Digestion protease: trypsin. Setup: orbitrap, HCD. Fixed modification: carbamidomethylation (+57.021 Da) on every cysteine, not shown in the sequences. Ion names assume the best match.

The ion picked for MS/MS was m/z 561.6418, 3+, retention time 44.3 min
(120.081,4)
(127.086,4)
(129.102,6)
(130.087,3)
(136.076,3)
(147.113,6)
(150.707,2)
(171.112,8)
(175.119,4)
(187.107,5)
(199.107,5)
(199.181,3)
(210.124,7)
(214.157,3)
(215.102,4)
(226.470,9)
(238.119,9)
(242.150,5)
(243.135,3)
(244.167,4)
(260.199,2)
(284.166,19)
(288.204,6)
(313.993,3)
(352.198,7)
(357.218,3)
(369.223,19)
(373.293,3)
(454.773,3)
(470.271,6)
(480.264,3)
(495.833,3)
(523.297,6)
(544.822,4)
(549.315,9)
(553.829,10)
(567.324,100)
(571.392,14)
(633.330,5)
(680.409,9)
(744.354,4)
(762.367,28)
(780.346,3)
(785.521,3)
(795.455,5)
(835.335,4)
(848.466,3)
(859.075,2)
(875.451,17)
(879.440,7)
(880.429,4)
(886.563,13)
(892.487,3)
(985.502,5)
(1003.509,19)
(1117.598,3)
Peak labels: 175.119 = y(1); 369.223 = y(3); 470.271 = y(4); 567.324 = y(5); 284.166 = y(5)^2; 680.409 = y(6); 633.330 = b(5); 762.367 = b(6); 875.451 = b(7); 1003.509 = b(8); 352.198 = y(3)-NH3; 549.315 = y(5)-H2O; 744.354 = b(6)-H2O; 985.502 = b(8)-H2O; 171.112 = int PT-CO; 199.107 = int PT; 214.157 = int IQ-CO; 242.150 = int IQ; 243.135 = int EI; 120.081 = Imm-F
Possible sequences:
1. KLDFEEIQIPTPPR - 99%
Backbone bonds with an ion: 8 of 13
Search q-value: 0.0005
Neutral mass: 1681.904 Da
Order not fixed by the main ion series: K1-E5